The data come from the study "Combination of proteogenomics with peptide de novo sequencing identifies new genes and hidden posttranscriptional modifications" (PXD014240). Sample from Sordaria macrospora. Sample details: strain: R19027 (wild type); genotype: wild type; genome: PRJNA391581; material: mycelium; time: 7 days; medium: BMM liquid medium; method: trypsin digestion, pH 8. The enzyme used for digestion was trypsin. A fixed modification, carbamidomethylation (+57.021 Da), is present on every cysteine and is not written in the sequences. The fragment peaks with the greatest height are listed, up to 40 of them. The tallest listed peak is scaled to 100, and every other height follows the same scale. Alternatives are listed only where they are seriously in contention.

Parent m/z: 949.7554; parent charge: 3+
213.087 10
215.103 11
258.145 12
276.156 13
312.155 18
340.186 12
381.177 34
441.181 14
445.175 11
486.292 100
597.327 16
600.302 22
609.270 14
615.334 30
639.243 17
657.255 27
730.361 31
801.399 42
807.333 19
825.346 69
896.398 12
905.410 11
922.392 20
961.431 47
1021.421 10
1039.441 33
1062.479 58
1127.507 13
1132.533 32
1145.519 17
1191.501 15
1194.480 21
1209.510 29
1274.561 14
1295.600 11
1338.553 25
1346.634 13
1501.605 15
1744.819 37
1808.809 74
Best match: DVPAPDPMSEPPLYEM[+15.9949]TCADEPLEK (99%)
PTMs: oxidation on M16 | Molecular formula: C122H187N27O45S3 | Theoretical neutral mass: 2846.2337 Da | Precursor error: +3.8 ppm | Matched intensity: 79% | Backbone bonds with an ion: 13 of 24 | From protein: Multicopper oxidase (SMACR_03042, A0A8S8ZTW7) | Protein's organism: Sordaria macrospora | Residues whose order the peaks leave open: D1-V2, A4-E10, P11-L13, P22-L23, E24-K25
Ions assigned: y2 = 276.156, y4 = 486.292, y5 = 615.334, y6 = 730.361, y7 = 801.399, y8 = 961.431, y9 = 1062.479, y10 = 1209.510, y11 = 1338.553, y12 = 1501.605, y15 = 1808.809, b2 = 215.103, b3 = 312.155, b10 = 1039.441, b13 = 1346.634, y2-H2O = 258.145, y5-H2O = 597.327, y10-CH4SO = 1145.519, y10-H2O = 1191.501, y11-CH4SO = 1274.561, y15-CH4SO = 1744.819, y15-NH3++ = 896.398, b10-H2O = 1021.421, PD internal = 213.087, EPL internal = 340.186, PAPD internal = 381.177, PDPM internal = 441.181, PMSE internal = 445.175, PPLYE internal = 600.302, PAPDPM internal = 609.270, PDPMSE internal = 657.255